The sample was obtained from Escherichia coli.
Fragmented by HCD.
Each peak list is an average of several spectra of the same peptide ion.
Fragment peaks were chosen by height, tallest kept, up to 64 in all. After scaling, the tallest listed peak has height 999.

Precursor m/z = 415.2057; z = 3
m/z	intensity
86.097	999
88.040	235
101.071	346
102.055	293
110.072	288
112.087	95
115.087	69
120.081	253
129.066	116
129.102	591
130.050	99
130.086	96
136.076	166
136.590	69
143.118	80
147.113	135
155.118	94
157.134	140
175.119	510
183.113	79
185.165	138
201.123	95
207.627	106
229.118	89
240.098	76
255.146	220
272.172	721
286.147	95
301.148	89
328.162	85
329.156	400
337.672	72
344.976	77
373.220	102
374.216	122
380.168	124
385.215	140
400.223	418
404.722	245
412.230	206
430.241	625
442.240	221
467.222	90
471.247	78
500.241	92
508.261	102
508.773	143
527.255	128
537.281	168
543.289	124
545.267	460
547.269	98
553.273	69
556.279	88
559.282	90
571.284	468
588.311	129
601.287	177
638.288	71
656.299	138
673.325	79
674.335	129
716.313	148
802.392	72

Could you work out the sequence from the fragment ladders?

Converting the precursor at m/z 415.2057 (3+) to neutral mass gives 1242.595 Da.

Reading from the C-terminal end, the y series starts at water plus a proton (19.018):
y1 175.119: +156.101 = R
y2 272.172: +97.053 = P
y3 373.220: +101.048 = T
y4 430.241: +57.021 = G
y5 545.267: +115.026 = D
y6 673.325: +128.058 = Q
Difference between MH+ and the last y ion: 570.28 = a gap (residues unknown)

The b ladder begins at 1.007 (a proton) and is read from the N-terminus:
b? 329.156: +328.149 = a gap (residues unknown)
b? 442.240: +113.084 = L/I
b? 571.284: +129.044 = E

Sequence with mass gaps: {328.149}LEQDGTPR. Read L as L or I.

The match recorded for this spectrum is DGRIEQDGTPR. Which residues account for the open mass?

328.149 Da is DGR, whose residues add up to 328.150.
Total: 1242.595 Da calculated, 1242.595 Da from the precursor.

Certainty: almost certain, 99%
Assigned peaks:
y1: 175.119
y2: 272.172
y2^2+: 136.590
y3: 373.220
y4: 430.241
y5: 545.267
y6: 673.325
b3: 329.156
b4: 442.240
b5: 571.284
b5^2+: 286.147
y2-NH3: 255.146
y4-H2O: 412.230
y5-H2O: 527.255
y6-NH3: 656.299
y6-H2O^2+: 328.162
y10-NH3^2+: 556.279
b5-H2O: 553.273
a1: 88.040
a5: 543.289
immonium L/I: 86.097
immonium Q: 101.071
immonium E: 102.055
immonium R-NH3: 112.087